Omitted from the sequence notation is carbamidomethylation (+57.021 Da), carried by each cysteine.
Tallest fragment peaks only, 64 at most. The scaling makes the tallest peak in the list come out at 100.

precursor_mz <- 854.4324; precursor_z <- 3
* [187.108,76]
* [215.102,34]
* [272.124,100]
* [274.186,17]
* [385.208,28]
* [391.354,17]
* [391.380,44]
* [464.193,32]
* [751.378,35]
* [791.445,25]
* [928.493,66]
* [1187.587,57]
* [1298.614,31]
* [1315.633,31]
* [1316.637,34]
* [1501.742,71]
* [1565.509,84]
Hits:
1. DVGLVNYWISVQGSDHFQLEVR, 90%
Elemental formula: C116H173N31O35 | Cleavages seen: 9 of 21 | Residues the ladder does not order: D1-V2, V5-I9, S10-V11, G13-D15, F17-E20, V21-R22
Peak labels: b3 at 272.124 | a2 at 187.108 | y13 at 1501.742 | y7 at 928.493 | y10 at 1187.587 | y13 2+ at 751.378 | b2 at 215.102 | y11 isotope at 1316.637 | int NYW at 464.193 | y11-NH3 at 1298.614 | y11 at 1315.633 | b4 at 385.208 | y6 at 791.445 | y2 at 274.186

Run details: Organism: Rattus norvegicus. Enzyme: trypsin.